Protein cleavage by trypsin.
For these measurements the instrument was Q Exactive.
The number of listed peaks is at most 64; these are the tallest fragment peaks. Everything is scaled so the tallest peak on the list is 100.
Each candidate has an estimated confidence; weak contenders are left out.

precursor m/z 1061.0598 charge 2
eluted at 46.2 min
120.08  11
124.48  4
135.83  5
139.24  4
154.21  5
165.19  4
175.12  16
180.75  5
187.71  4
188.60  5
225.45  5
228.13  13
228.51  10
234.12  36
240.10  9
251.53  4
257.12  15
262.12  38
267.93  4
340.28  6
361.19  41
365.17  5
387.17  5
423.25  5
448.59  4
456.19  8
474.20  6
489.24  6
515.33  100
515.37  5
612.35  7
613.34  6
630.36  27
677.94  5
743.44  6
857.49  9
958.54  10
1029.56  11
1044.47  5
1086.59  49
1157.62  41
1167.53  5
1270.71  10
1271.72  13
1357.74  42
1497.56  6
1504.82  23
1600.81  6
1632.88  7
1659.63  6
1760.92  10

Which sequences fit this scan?
NFVQQFSLAGATNLN[Deamidated]GGLLR [very strong, 99%]

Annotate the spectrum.
175.12 y1 +R
515.33 y5
630.36 y6 +N[Deamidated]
743.44 y7 +L
857.49 y8 +N
958.54 y9 +T
1029.56 y10 +A
1086.59 y11 +G
1157.62 y12 +A
1270.71 y13 +L
1357.74 y14 +S
1504.82 y15 +F
1632.88 y16 +Q
1760.92 y17 +Q
262.12 b2 +NF
361.19 b3 +V
489.24 b4 +Q
613.34 y6-NH3
234.12 a2
228.13 internal VQ
257.12 internal QQ
120.08 immonium F
1271.72 y13 isotope